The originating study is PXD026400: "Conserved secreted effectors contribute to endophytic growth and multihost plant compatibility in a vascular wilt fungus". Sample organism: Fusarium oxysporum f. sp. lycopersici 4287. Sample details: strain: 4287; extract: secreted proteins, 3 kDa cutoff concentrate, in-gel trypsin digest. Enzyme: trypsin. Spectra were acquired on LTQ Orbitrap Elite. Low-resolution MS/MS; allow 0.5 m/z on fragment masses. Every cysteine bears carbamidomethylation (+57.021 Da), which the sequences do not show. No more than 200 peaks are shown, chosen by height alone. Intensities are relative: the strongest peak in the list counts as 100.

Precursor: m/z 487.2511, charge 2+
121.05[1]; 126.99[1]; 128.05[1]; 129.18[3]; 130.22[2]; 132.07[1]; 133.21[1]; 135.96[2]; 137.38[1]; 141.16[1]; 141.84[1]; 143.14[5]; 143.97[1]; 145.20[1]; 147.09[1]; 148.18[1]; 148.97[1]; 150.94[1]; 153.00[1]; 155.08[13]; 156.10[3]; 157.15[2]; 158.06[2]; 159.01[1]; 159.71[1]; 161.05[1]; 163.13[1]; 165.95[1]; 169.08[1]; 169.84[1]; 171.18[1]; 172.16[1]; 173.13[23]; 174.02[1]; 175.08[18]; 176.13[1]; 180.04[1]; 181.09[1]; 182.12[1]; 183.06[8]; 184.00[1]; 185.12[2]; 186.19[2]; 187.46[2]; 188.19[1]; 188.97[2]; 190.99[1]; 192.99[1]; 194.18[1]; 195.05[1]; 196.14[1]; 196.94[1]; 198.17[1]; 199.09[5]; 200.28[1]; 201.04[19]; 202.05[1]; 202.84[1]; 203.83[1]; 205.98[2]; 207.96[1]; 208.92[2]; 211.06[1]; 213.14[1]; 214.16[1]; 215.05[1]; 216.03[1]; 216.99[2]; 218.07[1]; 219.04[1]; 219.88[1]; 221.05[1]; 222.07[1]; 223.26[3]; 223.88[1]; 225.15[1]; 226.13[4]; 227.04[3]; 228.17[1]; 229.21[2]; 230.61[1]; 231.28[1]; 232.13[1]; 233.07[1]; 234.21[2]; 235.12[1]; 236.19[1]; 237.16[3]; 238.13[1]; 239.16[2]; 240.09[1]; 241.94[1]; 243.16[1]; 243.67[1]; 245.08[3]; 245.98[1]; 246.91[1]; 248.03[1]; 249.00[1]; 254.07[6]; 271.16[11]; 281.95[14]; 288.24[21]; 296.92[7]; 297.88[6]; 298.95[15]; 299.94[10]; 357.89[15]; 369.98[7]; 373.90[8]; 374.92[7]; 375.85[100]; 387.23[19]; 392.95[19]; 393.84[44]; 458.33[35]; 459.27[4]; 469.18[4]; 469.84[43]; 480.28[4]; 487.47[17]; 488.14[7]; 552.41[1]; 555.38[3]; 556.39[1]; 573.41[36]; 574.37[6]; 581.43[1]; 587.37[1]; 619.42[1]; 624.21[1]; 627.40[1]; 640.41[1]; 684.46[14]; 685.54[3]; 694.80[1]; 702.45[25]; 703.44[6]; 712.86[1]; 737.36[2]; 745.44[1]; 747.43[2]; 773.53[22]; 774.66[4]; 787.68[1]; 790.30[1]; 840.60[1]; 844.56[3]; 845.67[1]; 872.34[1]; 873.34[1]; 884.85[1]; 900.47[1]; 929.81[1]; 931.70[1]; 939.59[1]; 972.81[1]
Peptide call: EAAEDAVLR
Posterior probability: 99%
Bond coverage: 8 of 8
Source protein: N4-(Beta-N-acetylglucosaminyl)-L-asparaginase (FOXG_04115, A0A0J9UQX1)
Residues: 282-290
Taxon: Fusarium oxysporum
Observed mass: 972.488 Da
Order not shown by the fragments: none
Peak identities:
| m/z | ion |
|---|---|
| 173.13 | a2 |
| 175.08 | y1 |
| 183.06 | b2-H2O |
| 201.04 | b2 |
| 254.07 | b3-H2O |
| 271.16 | y2-NH3 |
| 288.24 | y2 |
| 387.23 | y3 |
| 458.33 | y4 |
| 459.27 | y4+i |
| 555.38 | y5-H2O |
| 556.39 | y5-H2O+i |
| 573.41 | y5 |
| 574.37 | y5+i |
| 684.46 | y6-H2O |
| 685.54 | y6-H2O+i |
| 702.45 | y6 |
| 703.44 | y6+i |
| 773.53 | y7 |
| 774.66 | y7+i |
| 844.56 | y8 |
| 845.67 | y8+i |